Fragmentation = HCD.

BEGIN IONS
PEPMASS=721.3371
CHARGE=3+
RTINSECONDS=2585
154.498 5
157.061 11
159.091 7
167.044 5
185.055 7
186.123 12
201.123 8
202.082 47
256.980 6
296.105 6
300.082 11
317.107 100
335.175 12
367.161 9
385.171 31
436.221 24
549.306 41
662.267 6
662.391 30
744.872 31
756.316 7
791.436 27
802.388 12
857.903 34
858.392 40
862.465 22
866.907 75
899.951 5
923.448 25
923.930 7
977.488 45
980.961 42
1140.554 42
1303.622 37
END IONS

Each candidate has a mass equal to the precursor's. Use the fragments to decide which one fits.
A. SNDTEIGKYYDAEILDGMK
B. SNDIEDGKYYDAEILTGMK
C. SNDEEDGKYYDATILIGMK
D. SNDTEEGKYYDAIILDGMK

B, which is SNDIEDGKYYDAEILTGMK.

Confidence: confident
Fragment matches: 185.06 (b2-NH3), 186.12 (int GK), 202.08 (b2), 300.08 (b3-NH3), 317.11 (b3), 335.18 (y3), 436.22 (y4), 549.31 (y5), 662.39 (y6), 744.87 (y13(2+)), 791.44 (y7), 802.39 (y14(2+)), 857.90 (y15-H2O(2+)), 858.39 (y15-NH3(2+)), 862.47 (y8), 866.91 (y15(2+)), 923.45 (y16(2+)), 977.49 (y9), 980.96 (y17(2+)), 1140.55 (y10), 1303.62 (y11)